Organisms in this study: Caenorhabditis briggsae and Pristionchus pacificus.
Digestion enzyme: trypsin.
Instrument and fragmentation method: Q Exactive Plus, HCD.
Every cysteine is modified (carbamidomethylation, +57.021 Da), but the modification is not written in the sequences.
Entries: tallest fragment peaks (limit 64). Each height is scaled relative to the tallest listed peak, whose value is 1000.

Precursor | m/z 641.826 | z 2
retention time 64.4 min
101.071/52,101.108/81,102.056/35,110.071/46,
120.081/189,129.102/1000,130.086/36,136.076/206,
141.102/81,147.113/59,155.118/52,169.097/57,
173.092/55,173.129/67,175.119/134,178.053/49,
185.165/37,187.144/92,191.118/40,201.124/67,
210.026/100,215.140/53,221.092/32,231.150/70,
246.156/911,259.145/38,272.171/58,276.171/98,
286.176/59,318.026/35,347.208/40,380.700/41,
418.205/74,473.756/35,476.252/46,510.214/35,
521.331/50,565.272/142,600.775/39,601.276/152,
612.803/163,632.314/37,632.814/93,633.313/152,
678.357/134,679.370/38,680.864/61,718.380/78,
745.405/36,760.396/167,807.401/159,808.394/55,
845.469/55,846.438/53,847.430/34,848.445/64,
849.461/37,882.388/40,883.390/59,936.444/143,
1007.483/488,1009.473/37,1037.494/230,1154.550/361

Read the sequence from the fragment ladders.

Precursor m/z 641.826, charge 2+, neutral mass 1281.637 Da.

The y-ion series, read from the C-terminus, with a start of 19.018 (water plus a proton):
y1 175.119: +156.101 = R
y2 246.156: +71.037 = A
y4 418.205: +172.049 = a gap consistent with D + G
y5 565.272: +147.067 = F
y6 678.357: +113.085 = L/I
y7 807.401: +129.044 = E
y8 936.444: +129.043 = E
y9 1007.483: +71.039 = A
y10 1154.550: +147.067 = F
Between the last y ion and the whole peptide (MH+): 128.09 = K

b ladder, starting at 1.007 for a proton, read from the N-terminus:
b2 276.171: +275.164 = a gap consistent with F + K
b3 347.208: +71.037 = A
b4 476.252: +129.044 = E
b6 718.380: +242.128 = a gap consistent with E + L/I, or K + N
b ion 1037.494: +319.114 = a stretch that the mass alone does not identify
From the end of the b ladder to the whole peptide (MH+, less water): 227.14 = a gap consistent with A + R, or L/I + N, or Q + V

Together the steps give KFAEELF<172.049>AR, with each open stretch written as its mass. Read L as L or I.

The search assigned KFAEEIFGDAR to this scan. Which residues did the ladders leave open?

172.049 = GD (calculated 172.048)
The peptide's calculated mass is 1281.635 Da.

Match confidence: confident
Fragment ions: 101.108 is a1, 102.056 is E immonium, 120.081 is F immonium, 175.119 is y1, 246.156 is y2, 259.145 is b2-NH3, 276.171 is b2, 347.208 is b3, 418.205 is y4, 476.252 is b4, 565.272 is y5, 633.313 is prec-NH3++, 678.357 is y6, 718.380 is b6, 807.401 is y7, 847.430 is b7-H2O, 936.444 is y8, 1007.483 is y9, 1037.494 is b9, 1154.550 is y10